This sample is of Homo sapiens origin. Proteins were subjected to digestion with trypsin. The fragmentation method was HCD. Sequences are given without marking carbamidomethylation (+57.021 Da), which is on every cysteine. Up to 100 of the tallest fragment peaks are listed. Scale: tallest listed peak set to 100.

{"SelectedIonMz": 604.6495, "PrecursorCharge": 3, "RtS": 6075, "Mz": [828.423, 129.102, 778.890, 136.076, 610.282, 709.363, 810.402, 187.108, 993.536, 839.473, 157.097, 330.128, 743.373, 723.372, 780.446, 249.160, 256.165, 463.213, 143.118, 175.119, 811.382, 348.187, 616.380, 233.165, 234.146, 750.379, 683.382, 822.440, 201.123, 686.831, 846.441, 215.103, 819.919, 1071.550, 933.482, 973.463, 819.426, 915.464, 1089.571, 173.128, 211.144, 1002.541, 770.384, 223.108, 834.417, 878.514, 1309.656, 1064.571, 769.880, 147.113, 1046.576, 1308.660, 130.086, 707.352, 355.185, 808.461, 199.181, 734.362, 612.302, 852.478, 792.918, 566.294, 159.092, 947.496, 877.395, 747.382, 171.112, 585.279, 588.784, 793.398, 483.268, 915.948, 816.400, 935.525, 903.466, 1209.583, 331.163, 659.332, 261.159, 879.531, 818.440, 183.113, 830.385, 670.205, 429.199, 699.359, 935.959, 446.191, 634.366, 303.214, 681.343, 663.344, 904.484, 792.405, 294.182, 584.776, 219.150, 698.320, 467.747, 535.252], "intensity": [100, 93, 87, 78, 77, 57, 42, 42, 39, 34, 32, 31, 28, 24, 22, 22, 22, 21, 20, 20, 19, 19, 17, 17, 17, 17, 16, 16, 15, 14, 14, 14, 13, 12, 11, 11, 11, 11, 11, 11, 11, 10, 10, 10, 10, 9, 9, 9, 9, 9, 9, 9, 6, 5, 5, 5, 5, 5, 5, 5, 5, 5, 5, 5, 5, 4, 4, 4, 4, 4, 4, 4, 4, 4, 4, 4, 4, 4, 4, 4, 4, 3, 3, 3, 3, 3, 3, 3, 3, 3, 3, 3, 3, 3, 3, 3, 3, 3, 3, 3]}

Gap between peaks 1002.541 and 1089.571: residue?
The distance between the peaks is 87.030, which fits the residue mass of serine (S), 87.032.

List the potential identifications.
GVVAIRDGAYSLFDNSK
Confidence: secure, 99%
Alternative assignments: none in contention

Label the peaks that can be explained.
- 129.102: a2+
- 130.086: y1-NH3+
- 136.076: imm(Y)
- 143.118: int VA-CO
- 147.113: y1+
- 157.097: b2+
- 171.112: int VA
- 173.128: int SL-CO
- 183.113: int SL-H2O
- 201.123: int SL
- 223.108: y4-H2O++
- 233.165: int LF-CO
- 234.146: y2+
- 256.165: b3+
- 261.159: int LF
- 331.163: y3-NH3+
- 348.187: y3+
- 446.191: y4-NH3+
- 463.213: y4+
- 610.282: y5+
- 686.831: y12++
- 723.372: y6+
- 734.362: y13-H2O++
- 743.373: y13++
- 769.880: y14-H2O++
- 770.384: y14-NH3++
- 778.890: y14++
- 810.402: y7+
- 819.426: y15-H2O++
- 819.919: y15-NH3++
- 822.440: b9-NH3+
- 828.423: y15++
- 839.473: b9+
- 973.463: y8+
- 1002.541: b10+
- 1071.550: b11-H2O+
- 1089.571: b11+

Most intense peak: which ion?
At m/z 828.423 the ion is y15++, which denotes the last 15 residues (VAIRDGAYSLFDNSK), charge 2+.